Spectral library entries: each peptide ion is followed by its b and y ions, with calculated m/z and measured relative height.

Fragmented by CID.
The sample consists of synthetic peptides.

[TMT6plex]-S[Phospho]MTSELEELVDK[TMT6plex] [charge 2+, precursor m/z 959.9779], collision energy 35
	mz:376.28 int:1.00 [y1]
	mz:397.17 int:0.10 [b1]
	mz:491.30 int:0.38 [y2]
	mz:528.21 int:0.02 [b2]
	mz:537.82 int:0.01 [y7^2]
	mz:590.37 int:0.27 [y3]
	mz:602.34 int:0.03 [y8^2]
	mz:629.26 int:0.02 [b3]
	mz:645.85 int:0.02 [y9^2]
	mz:696.38 int:0.06 [y10^2]
	mz:703.46 int:0.27 [y4]
	mz:716.29 int:0.11 [b4]
	mz:761.90 int:0.04 [y11^2]
	mz:832.50 int:0.42 [y5]
	mz:845.33 int:0.15 [b5]
	mz:961.54 int:0.01 [y6]
	mz:1074.62 int:0.38 [y7]
	mz:1087.46 int:0.17 [b7]
	mz:1203.67 int:0.14 [y8]
	mz:1216.50 int:0.13 [b8]
	mz:1290.70 int:0.17 [y9]
	mz:1329.58 int:0.09 [b9]
	mz:1391.75 int:0.13 [y10]
	mz:1428.65 int:0.14 [b10]
	mz:1522.79 int:0.12 [y11]
	mz:1543.68 int:0.28 [b11]

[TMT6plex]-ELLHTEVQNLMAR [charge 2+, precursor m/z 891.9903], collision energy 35
	mz:359.21 int:0.42 [b1]
	mz:377.20 int:0.08 [y3]
	mz:416.23 int:0.02 [y7^2]
	mz:472.30 int:0.55 [b2]
	mz:476.77 int:0.03 [b6^2]
	mz:480.75 int:0.01 [y8^2]
	mz:490.28 int:0.10 [y4]
	mz:526.30 int:0.04 [b7^2]
	mz:531.27 int:0.02 [y9^2]
	mz:585.38 int:0.67 [b3]
	mz:590.33 int:0.14 [b8^2]
	mz:599.80 int:0.06 [y10^2]
	mz:604.32 int:0.12 [y5]
	mz:647.35 int:0.36 [b9^2]
	mz:656.35 int:0.02 [y11^2]
	mz:703.90 int:0.34 [b10^2]
	mz:712.89 int:0.02 [y12^2]
	mz:722.44 int:0.30 [b4]
	mz:732.38 int:0.13 [y6]
	mz:769.42 int:0.07 [b11^2]
	mz:804.93 int:0.14 [b12^2]
	mz:823.49 int:0.10 [b5]
	mz:831.45 int:0.39 [y7]
	mz:952.53 int:0.22 [b6]
	mz:960.49 int:0.28 [y8]
	mz:1051.60 int:0.11 [b7]
	mz:1061.54 int:0.69 [y9]
	mz:1179.66 int:0.11 [b8]
	mz:1198.60 int:1.00 [y10]
	mz:1293.70 int:0.10 [b9]
	mz:1311.68 int:0.35 [y11]
	mz:1406.78 int:0.07 [b10]
	mz:1424.77 int:0.24 [y12]
	mz:1537.82 int:0.03 [b11]
	mz:1608.86 int:0.11 [b12]

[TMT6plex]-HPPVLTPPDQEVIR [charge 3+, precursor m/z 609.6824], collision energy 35
	mz:367.23 int:0.33 [b1]
	mz:387.27 int:0.30 [y3]
	mz:428.73 int:1.00 [y7^2]
	mz:437.77 int:0.33 [b6^2]
	mz:464.28 int:0.09 [b2]
	mz:486.30 int:0.03 [b7^2]
	mz:527.78 int:0.21 [y9^2]
	mz:584.32 int:0.03 [y10^2]
	mz:592.34 int:0.06 [b9^2]
	mz:644.37 int:0.06 [y5]
	mz:660.40 int:0.09 [b4]
	mz:730.91 int:0.15 [y13^2]
	mz:759.40 int:0.03 [y6]
	mz:773.49 int:0.15 [b5]
	mz:856.45 int:0.48 [y7]
	mz:874.53 int:0.61 [b6]
	mz:953.51 int:0.67 [y8]
	mz:1054.55 int:0.09 [y9]

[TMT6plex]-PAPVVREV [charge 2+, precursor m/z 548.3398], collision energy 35
	mz:247.13 int:0.02 [y2]
	mz:301.19 int:0.04 [y5^2]
	mz:327.22 int:0.02 [b1]
	mz:349.71 int:0.05 [y6^2]
	mz:398.26 int:0.50 [b2]
	mz:403.23 int:0.04 [y3]
	mz:425.28 int:1.00 [b6^2]
	mz:489.80 int:0.75 [b7^2]
	mz:495.31 int:0.07 [b3]
	mz:502.30 int:0.09 [y4]
	mz:594.38 int:0.59 [b4]
	mz:601.37 int:0.02 [y5]
	mz:693.45 int:0.46 [b5]
	mz:698.42 int:0.77 [y6]
	mz:769.46 int:0.16 [y7]
	mz:849.55 int:0.04 [b6]

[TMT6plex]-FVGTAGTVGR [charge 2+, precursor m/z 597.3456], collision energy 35
	mz:175.12 int:0.04 [y1]
	mz:232.14 int:0.02 [y2]
	mz:331.21 int:0.08 [y3]
	mz:377.24 int:0.68 [b1]
	mz:409.23 int:0.04 [y9^2]
	mz:432.26 int:0.05 [y4]
	mz:476.31 int:0.43 [b2]
	mz:489.28 int:0.10 [y5]
	mz:533.33 int:0.13 [b3]
	mz:560.32 int:0.14 [y6]
	mz:634.38 int:0.17 [b4]
	mz:661.36 int:0.15 [y7]
	mz:705.41 int:0.23 [b5]
	mz:718.38 int:0.90 [y8]
	mz:762.43 int:0.13 [b6]
	mz:817.45 int:1.00 [y9]
	mz:863.48 int:0.40 [b7]
	mz:962.55 int:0.24 [b8]
	mz:1019.57 int:0.29 [b9]

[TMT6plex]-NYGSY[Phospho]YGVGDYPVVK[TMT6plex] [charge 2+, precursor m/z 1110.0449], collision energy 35
	mz:344.21 int:0.04 [b1]
	mz:376.28 int:0.26 [y1]
	mz:475.34 int:0.15 [y2]
	mz:507.28 int:0.08 [b2]
	mz:564.30 int:0.05 [b3]
	mz:574.41 int:0.03 [y3]
	mz:651.33 int:0.04 [b4]
	mz:671.47 int:0.37 [y4]
	mz:834.53 int:1.00 [y5]
	mz:894.36 int:0.06 [b5]
	mz:949.56 int:0.06 [y6]
	mz:1006.58 int:0.27 [y7]
	mz:1057.42 int:0.17 [b6]
	mz:1114.44 int:0.03 [b7]
	mz:1162.67 int:0.13 [y9]
	mz:1213.51 int:0.19 [b8]
	mz:1270.53 int:0.04 [b9]
	mz:1325.73 int:0.08 [y10]
	mz:1385.56 int:0.66 [b10]
	mz:1548.62 int:0.20 [b11]
	mz:1568.76 int:0.01 [y11]
	mz:1645.68 int:0.01 [b12]
	mz:1655.79 int:0.02 [y12]
	mz:1712.81 int:0.05 [y13]
	mz:1744.75 int:0.06 [b13]
	mz:1843.81 int:0.10 [b14]
	mz:1875.88 int:0.02 [y14]

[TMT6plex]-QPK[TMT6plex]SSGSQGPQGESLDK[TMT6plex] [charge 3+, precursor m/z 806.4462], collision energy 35
	mz:358.23 int:0.20 [b1]
	mz:376.28 int:0.46 [y1]
	mz:406.77 int:0.01 [b3^2]
	mz:450.29 int:0.01 [b4^2]
	mz:455.28 int:0.03 [b2]
	mz:491.30 int:0.21 [y2]
	mz:493.81 int:0.05 [b5^2]
	mz:551.80 int:0.13 [y8^2]
	mz:565.83 int:0.07 [b7^2]
	mz:580.31 int:0.06 [y9^2]
	mz:604.39 int:0.11 [y3]
	mz:629.86 int:0.40 [b8^2]
	mz:644.34 int:0.06 [y10^2]
	mz:658.37 int:0.27 [b9^2]
	mz:687.86 int:0.03 [y11^2]
	mz:691.42 int:0.42 [y4]
	mz:706.90 int:0.10 [b10^2]
	mz:716.37 int:0.01 [y12^2]
	mz:770.93 int:0.57 [b11^2]
	mz:799.44 int:0.02 [b12^2]
	mz:820.46 int:0.10 [y5]
	mz:863.96 int:0.51 [b13^2]
	mz:877.48 int:0.42 [y6]
	mz:899.57 int:0.03 [b4]
	mz:907.48 int:0.19 [b14^2]
	mz:964.02 int:0.09 [b15^2]
	mz:982.03 int:0.01 [y15^2]
	mz:986.60 int:0.02 [b5]
	mz:1005.54 int:0.04 [y7]
	mz:1021.53 int:0.98 [b16^2]
	mz:1030.55 int:1.00 [y16^2]
	mz:1043.62 int:0.03 [b6]
	mz:1102.59 int:0.16 [y8]
	mz:1130.66 int:0.69 [b7]
	mz:1159.62 int:0.15 [y9]
	mz:1258.72 int:0.08 [b8]
	mz:1315.74 int:0.07 [b9]
	mz:1374.71 int:0.01 [y11]
	mz:1431.73 int:0.01 [y12]
	mz:1605.79 int:0.01 [y14]

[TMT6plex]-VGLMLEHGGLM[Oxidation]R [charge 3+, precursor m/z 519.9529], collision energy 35
	mz:343.67 int:0.11 [y6^2]
	mz:464.74 int:0.02 [y8^2]
	mz:492.26 int:0.07 [y4]
	mz:499.34 int:1.00 [b3]
	mz:505.29 int:0.10 [b7^2]
	mz:533.80 int:0.03 [b8^2]
	mz:549.28 int:0.13 [y5]
	mz:562.31 int:0.02 [b9^2]
	mz:618.85 int:0.02 [b10^2]
	mz:630.38 int:0.09 [b4]
	mz:686.34 int:0.06 [y6]
	mz:692.37 int:0.03 [b11^2]
	mz:743.47 int:0.06 [b5]
	mz:815.38 int:0.02 [y7]
	mz:872.51 int:0.12 [b6]

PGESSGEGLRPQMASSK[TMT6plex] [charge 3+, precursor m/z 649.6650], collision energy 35
	mz:284.12 int:0.15 [b3]
	mz:371.16 int:0.10 [b4]
	mz:376.28 int:0.11 [y1]
	mz:376.71 int:0.03 [y5^2]
	mz:440.74 int:0.03 [y6^2]
	mz:458.19 int:0.06 [b5]
	mz:463.31 int:0.12 [y2]
	mz:485.73 int:0.05 [b10^2]
	mz:489.27 int:0.13 [y7^2]
	mz:515.21 int:0.04 [b6]
	mz:534.26 int:0.04 [b11^2]
	mz:550.34 int:0.24 [y3]
	mz:567.32 int:0.44 [y8^2]
	mz:598.29 int:0.12 [b12^2]
	mz:621.38 int:0.32 [y4]
	mz:623.86 int:0.25 [y9^2]
	mz:644.25 int:0.02 [b7]
	mz:652.37 int:0.05 [y10^2]
	mz:663.81 int:0.07 [b13^2]
	mz:699.33 int:0.16 [b14^2]
	mz:701.27 int:0.03 [b8]
	mz:716.89 int:0.25 [y11^2]
	mz:742.84 int:0.04 [b15^2]
	mz:745.40 int:1.00 [y12^2]
	mz:752.42 int:0.10 [y5]
	mz:786.36 int:0.06 [b16^2]
	mz:788.92 int:0.90 [y13^2]
	mz:814.36 int:0.15 [b9]
	mz:832.44 int:0.98 [y14^2]
	mz:880.48 int:0.02 [y6]
	mz:896.96 int:0.33 [y15^2]
	mz:925.47 int:0.73 [y16^2]
	mz:970.46 int:0.11 [b10]
	mz:977.53 int:0.09 [y7]

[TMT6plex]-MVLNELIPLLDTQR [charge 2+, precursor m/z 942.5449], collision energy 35
	mz:361.21 int:0.32 [b1]
	mz:404.23 int:0.14 [y3]
	mz:460.28 int:0.37 [b2]
	mz:519.25 int:0.02 [y4]
	mz:534.82 int:0.02 [y9^2]
	mz:573.36 int:0.32 [b3]
	mz:599.35 int:0.02 [y10^2]
	mz:632.34 int:0.14 [y5]
	mz:656.37 int:0.04 [y11^2]
	mz:687.41 int:0.34 [b4]
	mz:712.91 int:0.08 [y12^2]
	mz:745.42 int:0.10 [y6]
	mz:762.44 int:0.07 [y13^2]
	mz:816.45 int:1.00 [b5]
	mz:842.47 int:0.16 [y7]
	mz:929.53 int:0.76 [b6]
	mz:955.56 int:0.83 [y8]
	mz:1042.62 int:0.03 [b7]
	mz:1068.64 int:0.59 [y9]
	mz:1139.67 int:0.15 [b8]
	mz:1197.68 int:0.20 [y10]
	mz:1252.75 int:0.14 [b9]
	mz:1311.73 int:0.54 [y11]
	mz:1424.81 int:0.41 [y12]
	mz:1523.88 int:0.27 [y13]
	mz:1709.97 int:0.04 [b13]

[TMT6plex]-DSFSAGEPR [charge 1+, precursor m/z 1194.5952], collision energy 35
	mz:432.23 int:0.01 [b2]
	mz:529.27 int:0.01 [y5]
	mz:579.30 int:0.03 [b3]
	mz:666.33 int:0.04 [b4]
	mz:737.37 int:0.05 [b5]
	mz:763.37 int:0.02 [y7]
	mz:794.39 int:0.08 [b6]
	mz:850.41 int:1.00 [y8]
	mz:923.43 int:0.57 [b7]
	mz:1020.48 int:0.05 [b8]

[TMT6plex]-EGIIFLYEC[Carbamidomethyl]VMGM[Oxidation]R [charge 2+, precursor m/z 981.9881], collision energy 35
	mz:359.21 int:0.23 [b1]
	mz:379.18 int:0.03 [y3]
	mz:416.23 int:0.34 [b2]
	mz:510.22 int:0.05 [y4]
	mz:529.32 int:0.89 [b3]
	mz:531.21 int:0.02 [y8^2]
	mz:587.76 int:0.02 [y9^2]
	mz:609.28 int:0.03 [y5]
	mz:642.40 int:0.87 [b4]
	mz:661.29 int:0.01 [y10^2]
	mz:717.83 int:0.02 [y11^2]
	mz:769.32 int:0.23 [y6]
	mz:774.37 int:0.17 [y12^2]
	mz:789.47 int:1.00 [b5]
	mz:802.89 int:0.03 [y13^2]
	mz:898.36 int:0.16 [y7]
	mz:902.55 int:0.79 [b6]
	mz:1061.42 int:0.33 [y8]
	mz:1065.62 int:0.35 [b7]
	mz:1174.51 int:0.25 [y9]
	mz:1194.66 int:0.50 [b8]
	mz:1321.57 int:0.44 [y10]
	mz:1354.69 int:0.11 [b9]
	mz:1434.66 int:0.31 [y11]
	mz:1453.76 int:0.17 [b10]
	mz:1547.74 int:0.03 [y12]
	mz:1584.80 int:0.18 [b11]
	mz:1604.76 int:0.14 [y13]
	mz:1641.82 int:0.08 [b12]
	mz:1788.86 int:0.08 [b13]

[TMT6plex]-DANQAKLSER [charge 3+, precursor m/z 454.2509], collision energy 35
	mz:175.12 int:0.17 [y1]
	mz:252.64 int:0.01 [y4^2]
	mz:304.16 int:0.03 [y2]
	mz:316.69 int:0.11 [y5^2]
	mz:345.20 int:0.19 [b1]
	mz:352.21 int:0.09 [y6^2]
	mz:391.19 int:0.40 [y3]
	mz:416.23 int:0.31 [b2]
	mz:429.24 int:0.11 [b6^2]
	mz:473.26 int:0.04 [y8^2]
	mz:485.78 int:0.25 [b7^2]
	mz:504.28 int:1.00 [y4]
	mz:508.78 int:0.18 [y9^2]
	mz:529.30 int:0.08 [b8^2]
	mz:530.28 int:0.25 [b3]
	mz:593.82 int:0.14 [b9^2]
	mz:632.37 int:0.44 [y5]
	mz:658.34 int:0.28 [b4]
	mz:703.41 int:0.17 [y6]
	mz:729.37 int:0.40 [b5]
	mz:857.47 int:0.02 [b6]

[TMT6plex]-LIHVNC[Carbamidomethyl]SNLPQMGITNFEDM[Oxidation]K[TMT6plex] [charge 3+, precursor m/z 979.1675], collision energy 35
	mz:343.25 int:0.09 [b1]
	mz:376.28 int:0.19 [y1]
	mz:403.76 int:0.03 [b5^2]
	mz:456.34 int:0.09 [b2]
	mz:457.73 int:0.03 [y5^2]
	mz:483.77 int:0.09 [b6^2]
	mz:523.31 int:0.16 [y2]
	mz:527.29 int:0.09 [b7^2]
	mz:565.27 int:0.03 [y7^2]
	mz:584.31 int:0.38 [b8^2]
	mz:593.40 int:0.16 [b3]
	mz:638.34 int:0.09 [y3]
	mz:640.85 int:0.47 [b9^2]
	mz:650.33 int:0.12 [y9^2]
	mz:689.38 int:0.09 [b10^2]
	mz:692.47 int:0.12 [b4]
	mz:715.85 int:0.06 [y10^2]
	mz:753.41 int:0.47 [b11^2]
	mz:767.38 int:0.22 [y4]
	mz:779.88 int:0.03 [y11^2]
	mz:806.51 int:0.12 [b5]
	mz:818.93 int:0.34 [b12^2]
	mz:828.40 int:0.91 [y12^2]
	mz:847.44 int:0.59 [b13^2]
	mz:884.94 int:0.09 [y13^2]
	mz:903.98 int:0.53 [b14^2]
	mz:914.45 int:0.25 [y5]
	mz:941.97 int:0.09 [y14^2]
	mz:954.51 int:0.25 [b15^2]
	mz:966.54 int:0.06 [b6]
	mz:1011.53 int:0.22 [b16^2]
	mz:1028.49 int:0.28 [y6]
	mz:1053.57 int:0.03 [b7]
	mz:1065.50 int:0.16 [y16^2]
	mz:1085.06 int:0.19 [b17^2]
	mz:1122.52 int:0.19 [y17^2]
	mz:1129.54 int:0.53 [y7]
	mz:1149.58 int:0.16 [b18^2]
	mz:1167.61 int:0.16 [b8]
	mz:1172.05 int:0.03 [y18^2]
	mz:1207.10 int:0.06 [b19^2]
	mz:1240.58 int:0.06 [y19^2]
	mz:1242.62 int:0.12 [y8]
	mz:1280.70 int:1.00 [b9]
	mz:1299.65 int:0.34 [y9]
	mz:1430.69 int:0.09 [y10]
	mz:1505.81 int:0.03 [b11]
	mz:1655.80 int:0.19 [y12]